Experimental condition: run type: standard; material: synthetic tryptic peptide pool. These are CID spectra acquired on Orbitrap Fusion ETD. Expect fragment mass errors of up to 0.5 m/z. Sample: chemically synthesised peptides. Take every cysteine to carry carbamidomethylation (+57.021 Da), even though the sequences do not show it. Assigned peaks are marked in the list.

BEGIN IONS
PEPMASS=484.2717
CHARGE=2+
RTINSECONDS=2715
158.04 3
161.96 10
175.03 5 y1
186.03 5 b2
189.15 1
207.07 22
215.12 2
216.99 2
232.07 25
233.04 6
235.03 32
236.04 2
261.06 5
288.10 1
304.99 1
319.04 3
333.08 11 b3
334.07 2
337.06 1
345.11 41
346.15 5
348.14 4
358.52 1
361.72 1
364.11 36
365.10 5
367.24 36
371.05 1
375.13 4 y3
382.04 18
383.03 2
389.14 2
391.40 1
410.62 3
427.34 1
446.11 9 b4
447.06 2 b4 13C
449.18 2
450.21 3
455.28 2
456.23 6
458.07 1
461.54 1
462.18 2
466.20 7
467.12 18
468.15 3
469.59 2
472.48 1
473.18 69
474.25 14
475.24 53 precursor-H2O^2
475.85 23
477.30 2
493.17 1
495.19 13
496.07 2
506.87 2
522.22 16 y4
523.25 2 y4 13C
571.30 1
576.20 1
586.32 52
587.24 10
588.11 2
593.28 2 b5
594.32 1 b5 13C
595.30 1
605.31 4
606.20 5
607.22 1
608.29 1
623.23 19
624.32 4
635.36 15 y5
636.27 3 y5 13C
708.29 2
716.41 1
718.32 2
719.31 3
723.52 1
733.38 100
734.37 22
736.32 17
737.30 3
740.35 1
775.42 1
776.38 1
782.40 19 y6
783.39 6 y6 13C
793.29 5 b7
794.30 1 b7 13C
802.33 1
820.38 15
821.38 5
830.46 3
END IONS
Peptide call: NAFLFSIR [0.90]
PTMs: none
Precursor error: +0.2 ppm
Backbone bonds with an ion: 5 of 7
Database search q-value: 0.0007
Observed mass: 966.529 Da